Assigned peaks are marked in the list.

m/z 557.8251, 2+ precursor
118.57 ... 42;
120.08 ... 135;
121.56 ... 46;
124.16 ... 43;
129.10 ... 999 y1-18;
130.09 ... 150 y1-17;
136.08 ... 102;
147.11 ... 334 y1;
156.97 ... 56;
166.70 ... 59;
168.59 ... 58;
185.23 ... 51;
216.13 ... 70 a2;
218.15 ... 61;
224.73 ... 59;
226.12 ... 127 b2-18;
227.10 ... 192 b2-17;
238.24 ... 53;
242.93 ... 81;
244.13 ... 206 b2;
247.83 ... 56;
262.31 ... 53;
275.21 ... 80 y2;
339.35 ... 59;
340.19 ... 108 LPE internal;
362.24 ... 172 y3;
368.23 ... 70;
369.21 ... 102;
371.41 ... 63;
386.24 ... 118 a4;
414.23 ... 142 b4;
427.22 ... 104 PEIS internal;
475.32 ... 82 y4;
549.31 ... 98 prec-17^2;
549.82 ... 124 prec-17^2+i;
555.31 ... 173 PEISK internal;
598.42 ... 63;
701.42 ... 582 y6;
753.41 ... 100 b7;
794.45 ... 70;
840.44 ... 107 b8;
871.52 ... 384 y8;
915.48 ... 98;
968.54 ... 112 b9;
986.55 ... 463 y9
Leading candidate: KDGLPEISKK - 99%
PTMs: none
Formula: C49H87N13O16
Monoisotopic mass: 1113.6394 Da
Mass error: -3.3 ppm
Bonds covered: 7 of 9
Protein's organism: Flavobacterium johnsoniae
Measured neutral mass: 1113.636 Da

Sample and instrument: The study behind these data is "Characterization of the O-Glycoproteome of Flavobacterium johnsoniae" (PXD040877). Organism(s): Flavobacterium johnsoniae UW101. Sample details: strain: UW101; extract: SDS-PAGE gel bands, trypsin digest. Enzymatic digestion was performed using trypsin. MS used: Orbitrap Fusion Lumos.